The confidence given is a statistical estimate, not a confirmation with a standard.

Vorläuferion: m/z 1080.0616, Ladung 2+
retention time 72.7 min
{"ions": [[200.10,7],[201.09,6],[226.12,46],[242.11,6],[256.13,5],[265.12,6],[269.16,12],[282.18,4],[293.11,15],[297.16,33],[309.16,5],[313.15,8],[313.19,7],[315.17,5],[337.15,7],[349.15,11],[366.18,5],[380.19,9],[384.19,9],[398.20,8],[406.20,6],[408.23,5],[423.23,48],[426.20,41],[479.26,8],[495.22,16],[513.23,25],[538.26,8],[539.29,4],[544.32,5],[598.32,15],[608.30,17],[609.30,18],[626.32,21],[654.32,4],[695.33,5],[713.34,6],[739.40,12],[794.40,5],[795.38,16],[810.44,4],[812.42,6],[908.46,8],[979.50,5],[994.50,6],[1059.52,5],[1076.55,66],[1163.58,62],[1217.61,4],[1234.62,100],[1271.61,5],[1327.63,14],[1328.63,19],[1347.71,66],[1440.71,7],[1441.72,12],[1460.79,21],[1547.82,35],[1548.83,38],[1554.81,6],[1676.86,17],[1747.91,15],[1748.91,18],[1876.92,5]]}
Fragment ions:
internal-GAA	200.10
internal-AE	201.09
internal-PGA	226.12
internal-SPG	242.11
internal-ASP	256.13
internal-PAL	282.18
internal-PGAA	297.16
internal-SPGA	313.15
y3-NH3	406.20
y3	423.23
internal-PGAAE	426.20
internal-PGAAES	513.23
y4	538.26
y5	609.30
internal-PALWAD	654.32
b9-H2O	794.40
y6	795.38
b9	812.42
y7	908.46
y8	979.50
y9-NH3	1059.52
y9	1076.55
y10	1163.58
y11-NH3	1217.61
y11	1234.62
y12	1347.71
y13	1460.79
y14	1547.82
y14 isotope	1548.83
y15	1676.86
y16	1747.91
y16 isotope	1748.91
Candidate: VSPGAAESLIASPALWADFTR
Estimated confidence: confident
Alternative assignments: none close
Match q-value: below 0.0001; Taxon: Leishmania mexicana; Order taken from the database: V1-A5, F19-R21

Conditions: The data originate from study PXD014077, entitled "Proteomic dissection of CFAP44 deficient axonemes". Species: Leishmania mexicana MHOM/GT/2001/U1103. Sample details: strain: MHOM/GT/2001/U1103 Cas9 T7; material: flagellar skeletons (axonemes) of promastigotes; genotype: parental (Cas9 T7); extract: detergent- and salt-insoluble flagellar skeleton fraction. Protease for the digest: trypsin. How were the spectra acquired? On Q Exactive, using HCD.